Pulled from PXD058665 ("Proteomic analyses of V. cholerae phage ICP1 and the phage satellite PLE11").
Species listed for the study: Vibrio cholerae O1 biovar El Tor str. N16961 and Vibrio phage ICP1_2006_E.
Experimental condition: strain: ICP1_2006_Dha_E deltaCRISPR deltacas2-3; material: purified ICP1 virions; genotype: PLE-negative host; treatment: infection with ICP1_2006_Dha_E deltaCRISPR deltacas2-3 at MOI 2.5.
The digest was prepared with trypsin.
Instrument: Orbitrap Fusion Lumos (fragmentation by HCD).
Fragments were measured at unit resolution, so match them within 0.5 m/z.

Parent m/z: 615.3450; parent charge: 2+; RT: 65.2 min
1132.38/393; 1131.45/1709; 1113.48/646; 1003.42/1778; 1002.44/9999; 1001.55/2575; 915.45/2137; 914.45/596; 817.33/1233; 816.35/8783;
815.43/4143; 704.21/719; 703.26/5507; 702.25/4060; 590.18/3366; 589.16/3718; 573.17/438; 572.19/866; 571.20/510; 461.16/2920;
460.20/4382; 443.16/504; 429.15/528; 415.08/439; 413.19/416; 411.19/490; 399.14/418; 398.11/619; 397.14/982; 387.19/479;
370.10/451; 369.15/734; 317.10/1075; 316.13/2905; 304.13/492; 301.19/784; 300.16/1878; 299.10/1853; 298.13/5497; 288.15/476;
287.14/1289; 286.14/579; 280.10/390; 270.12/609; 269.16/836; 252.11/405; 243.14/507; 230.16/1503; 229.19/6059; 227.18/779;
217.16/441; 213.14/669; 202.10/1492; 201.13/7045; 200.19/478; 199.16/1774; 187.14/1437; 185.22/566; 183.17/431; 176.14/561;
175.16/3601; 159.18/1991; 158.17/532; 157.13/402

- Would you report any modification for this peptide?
  No, there is none to report.

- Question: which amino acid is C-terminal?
  R, that is, arginine.

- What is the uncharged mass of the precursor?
  1228.675 Da [(m/z − 1.00728) × 2].

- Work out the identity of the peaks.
  m/z 175.16: y1 +R
m/z 304.13: y2 +E
m/z 460.20: y4 +GV
m/z 589.16: y5 +E
m/z 702.25: y6 +I
m/z 815.43: y7 +L
m/z 914.45: y8 +V
m/z 1001.55: y9 +S
m/z 229.19: b2 +VE
m/z 316.13: b3 +S
m/z 415.08: b4 +V
m/z 157.13: y1-H2O
m/z 158.17: y1-NH3
m/z 287.14: y2-NH3
m/z 443.16: y4-NH3
m/z 571.20: y5-H2O
m/z 572.19: y5-NH3
m/z 1113.48: y10-NH3
m/z 298.13: b3-H2O
m/z 397.14: b4-H2O
m/z 201.13: a2
m/z 387.19: a4
m/z 573.17: y5-NH3+i

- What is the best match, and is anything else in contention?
  VESVLIEGVER
Conf.: near certain, 99%

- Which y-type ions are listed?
  y1, y2, y4, y5, y6, y7, y8 and y9.

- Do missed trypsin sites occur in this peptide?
  Missed sites: 0.

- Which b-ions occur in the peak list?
  b2, b3 and b4.